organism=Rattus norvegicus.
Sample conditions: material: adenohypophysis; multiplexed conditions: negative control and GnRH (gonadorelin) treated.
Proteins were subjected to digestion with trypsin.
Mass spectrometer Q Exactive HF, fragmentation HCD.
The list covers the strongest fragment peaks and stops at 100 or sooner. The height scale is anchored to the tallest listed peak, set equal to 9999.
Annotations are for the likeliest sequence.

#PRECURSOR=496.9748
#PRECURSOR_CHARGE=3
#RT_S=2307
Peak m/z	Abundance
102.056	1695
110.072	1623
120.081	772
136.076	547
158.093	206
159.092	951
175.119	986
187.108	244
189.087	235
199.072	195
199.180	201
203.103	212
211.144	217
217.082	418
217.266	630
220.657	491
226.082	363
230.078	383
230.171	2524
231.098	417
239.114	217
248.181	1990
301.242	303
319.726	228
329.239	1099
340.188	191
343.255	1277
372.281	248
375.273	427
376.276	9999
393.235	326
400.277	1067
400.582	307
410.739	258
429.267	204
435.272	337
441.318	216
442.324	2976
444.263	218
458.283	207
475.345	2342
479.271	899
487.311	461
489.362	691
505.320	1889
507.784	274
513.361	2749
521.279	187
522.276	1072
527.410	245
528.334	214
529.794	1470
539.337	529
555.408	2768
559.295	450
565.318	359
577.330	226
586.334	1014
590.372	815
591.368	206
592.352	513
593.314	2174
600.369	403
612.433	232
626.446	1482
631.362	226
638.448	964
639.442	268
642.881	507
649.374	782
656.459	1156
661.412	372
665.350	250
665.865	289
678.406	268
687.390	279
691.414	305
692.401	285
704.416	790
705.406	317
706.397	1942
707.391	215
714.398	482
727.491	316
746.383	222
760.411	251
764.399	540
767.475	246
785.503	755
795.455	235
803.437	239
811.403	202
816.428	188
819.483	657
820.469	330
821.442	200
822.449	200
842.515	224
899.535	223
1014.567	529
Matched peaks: immonium E 102.06 | cleaved tag 230.17 | a1 301.24 | b1 329.24 | y1 376.28 | b2 442.32 | y2 475.35 | a3 527.41 | b3 555.41 | y3 590.37 | b4-H2O 638.45 | b4 656.46 | y4-NH3 687.39 | y4 704.42 | b5 785.50 | y5-NH3 816.43 | b6 899.54 | b7 1014.57
Best candidate: (tmt)-VLITENDVK(tmt) [secure]
Modified residues: a TMT 6/10/11-plex tag on the N-terminus and a TMT 6/10/11-plex tag on K9 | Elemental formula: C61[13C]8H119N13[15N]2O20 | Error: +4.1 ppm | Explained intensity: 40% | Bond coverage: 8 of 8 | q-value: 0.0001 | Protein match: ATPase WRNIP1 (Wrnip1, Q8CG07) | Position in protein: 469-477 | Species: Rattus norvegicus | Observed mass: 1487.903 Da